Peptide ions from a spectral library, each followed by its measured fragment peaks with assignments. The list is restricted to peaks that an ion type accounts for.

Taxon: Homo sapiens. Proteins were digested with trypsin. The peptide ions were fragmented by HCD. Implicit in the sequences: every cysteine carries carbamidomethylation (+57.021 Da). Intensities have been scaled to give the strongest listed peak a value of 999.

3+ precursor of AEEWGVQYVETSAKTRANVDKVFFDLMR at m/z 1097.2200
peak 120.081 36 imm. F
peak 159.091 126 imm. W
peak 173.092 117 a2
peak 175.119 68 y1
peak 201.087 366 b2
peak 244.108 52 internal WG
peak 330.130 412 b3
peak 419.243 327 y3
peak 488.216 69 a4
peak 516.208 105 b4
peak 573.230 406 b5
peak 672.299 365 b6
peak 956.021 217 y16++
peak 987.510 318 y25+++
peak 999.538 132 y17++
peak 1050.056 337 y18++
peak 1055.576 265 y8
peak 1091.540 317 precursor-NH3+++
peak 1114.587 768 y19++
peak 1164.118 677 y20++
peak 1245.646 877 y21++
peak 1301.173 313 y22-NH3++
peak 1309.682 999 y22++
peak 1359.190 228 y23++
peak 1387.725 706 y24++
peak 1454.748 84 y12
peak 1480.761 134 y25++
Assignment confidence: high